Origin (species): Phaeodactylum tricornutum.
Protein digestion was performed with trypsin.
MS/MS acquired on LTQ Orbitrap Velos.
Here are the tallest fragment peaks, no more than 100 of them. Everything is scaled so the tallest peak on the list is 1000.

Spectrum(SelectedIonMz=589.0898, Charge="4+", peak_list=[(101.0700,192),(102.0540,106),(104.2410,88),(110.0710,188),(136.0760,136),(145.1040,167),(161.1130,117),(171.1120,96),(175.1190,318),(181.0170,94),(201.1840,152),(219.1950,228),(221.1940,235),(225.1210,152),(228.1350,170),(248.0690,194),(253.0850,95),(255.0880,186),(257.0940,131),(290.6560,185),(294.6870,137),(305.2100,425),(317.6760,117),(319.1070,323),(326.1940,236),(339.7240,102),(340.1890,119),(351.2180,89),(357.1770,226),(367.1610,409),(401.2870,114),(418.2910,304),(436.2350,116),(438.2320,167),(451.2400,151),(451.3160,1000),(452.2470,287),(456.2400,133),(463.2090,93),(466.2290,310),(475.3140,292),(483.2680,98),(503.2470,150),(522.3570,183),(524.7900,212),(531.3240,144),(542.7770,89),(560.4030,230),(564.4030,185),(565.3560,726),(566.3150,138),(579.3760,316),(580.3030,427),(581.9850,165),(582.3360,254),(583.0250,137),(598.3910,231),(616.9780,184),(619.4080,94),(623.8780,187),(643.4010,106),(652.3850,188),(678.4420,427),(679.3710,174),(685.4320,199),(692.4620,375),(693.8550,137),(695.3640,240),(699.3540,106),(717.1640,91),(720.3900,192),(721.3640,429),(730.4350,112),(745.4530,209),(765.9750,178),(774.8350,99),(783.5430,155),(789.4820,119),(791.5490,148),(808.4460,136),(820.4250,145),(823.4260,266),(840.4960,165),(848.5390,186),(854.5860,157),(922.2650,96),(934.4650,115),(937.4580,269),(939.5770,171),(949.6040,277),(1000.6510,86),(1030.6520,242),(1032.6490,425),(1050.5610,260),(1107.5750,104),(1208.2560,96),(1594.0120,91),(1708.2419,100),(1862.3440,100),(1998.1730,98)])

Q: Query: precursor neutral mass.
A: Take the m/z, subtract 1.00728, multiply what remains by 4, and you get 2352.330 Da.

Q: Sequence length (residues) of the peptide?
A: 18 residues long.

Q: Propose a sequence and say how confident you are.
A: (+304.21)-M(+15.99)QVSGGGIGPTVTGLLNK(+304.21) (confidence 99%)

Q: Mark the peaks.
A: 101.0700 = Imm-Q | 228.1350 = internal GGI | 305.2100 = whole tag | 339.7240 = y3++ | 451.3160 = y1 | 452.2470 = b1 | 456.2400 = internal PTVTG | 565.3560 = y2 | 580.3030 = b2 | 623.8780 = y9++ | 643.4010 = y10-H2O++ | 652.3850 = y10++ | 678.4420 = y3 | 679.3710 = b3 | 765.9750 = y13++ | 823.4260 = b5 | 848.5390 = y5 | 937.4580 = b7 | 949.6040 = y6 | 1030.6520 = y7-H2O | 1050.5610 = b8 | 1107.5750 = b9

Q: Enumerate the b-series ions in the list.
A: b1, b2, b3, b5, b7, b8 and b9.